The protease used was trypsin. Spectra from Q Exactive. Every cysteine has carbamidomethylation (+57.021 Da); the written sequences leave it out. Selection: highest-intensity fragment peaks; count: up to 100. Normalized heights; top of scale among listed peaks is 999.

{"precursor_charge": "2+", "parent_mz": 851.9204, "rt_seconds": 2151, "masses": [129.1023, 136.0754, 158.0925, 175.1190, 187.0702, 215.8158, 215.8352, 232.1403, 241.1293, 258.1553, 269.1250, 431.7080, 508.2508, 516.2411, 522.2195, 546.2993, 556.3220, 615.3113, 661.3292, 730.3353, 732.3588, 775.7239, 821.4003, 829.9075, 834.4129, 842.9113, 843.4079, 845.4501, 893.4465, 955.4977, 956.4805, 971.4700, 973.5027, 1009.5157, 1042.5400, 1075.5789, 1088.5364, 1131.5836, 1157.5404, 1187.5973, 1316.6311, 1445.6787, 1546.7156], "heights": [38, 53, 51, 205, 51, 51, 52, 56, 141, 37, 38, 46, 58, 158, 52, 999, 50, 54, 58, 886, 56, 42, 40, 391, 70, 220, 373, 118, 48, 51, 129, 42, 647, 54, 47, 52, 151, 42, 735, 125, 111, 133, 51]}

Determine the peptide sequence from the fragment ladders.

Since the precursor at m/z 851.9204 has charge 2+, its neutral mass is 1701.826 Da.

y series (read from the C-terminus; start 19.018, water plus a proton):
y1 175.1190: +156.1012 = R
y2 232.1403: +57.0213 = G
y? 546.2993: +314.1590 = a gap (could be K + W, in either order)
y? 661.3292: +115.0299 = D
y? 732.3588: +71.0296 = A
y? 845.4501: +113.0913 = L/I
y? 973.5027: +128.0526 = Q
y? 1088.5364: +115.0337 = D
y? 1187.5973: +99.0609 = V
y? 1316.6311: +129.0338 = E
y? 1445.6787: +129.0476 = E
Spacing between the final y ion and MH+: 257.15 = a gap (could be E + K, or R + T, in either order)

b ions, from the N-terminus, starting at a proton (1.007):
b2 258.1553: +257.1480 = a gap (could be E + K, or R + T, in either order)
b4 516.2411: +258.0858 = tentatively E + E
b5 615.3113: +99.0702 = V
b6 730.3353: +115.0240 = D
b8 971.4700: +241.1347 = a gap (could be L/I + Q, in either order)
b? 1157.5404: +186.0704 = a gap (could be W, or A + D, or E + G, in either order)

From these steps alone: [257.1480 Da]EEVDQLAD[314.1590 Da]GR. L = Leu or Ile.

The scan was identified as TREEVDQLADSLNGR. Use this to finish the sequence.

The gap of 257.1480 is TR, calculated 257.149.
The gap of 314.1590 is SLN, calculated 314.159.
Peptide mass: 1701.828 Da (calculated).

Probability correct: 99%
Fragment ions:
y1-NH3 158.0925
y1 175.1190
internal AD 187.0702
y2 232.1403
b2-NH3 241.1293
b2 258.1553
b4 516.2411
y5 546.2993
b5 615.3113
y6 661.3292
b6 730.3353
y7 732.3588
p-H2O²⁺ 842.9113
p-NH3²⁺ 843.4079
y8 845.4501
y9-H2O 955.4977
y9-NH3 956.4805
b8 971.4700
y9 973.5027
y10 1088.5364
b10 1157.5404
y11 1187.5973
y12 1316.6311
y13 1445.6787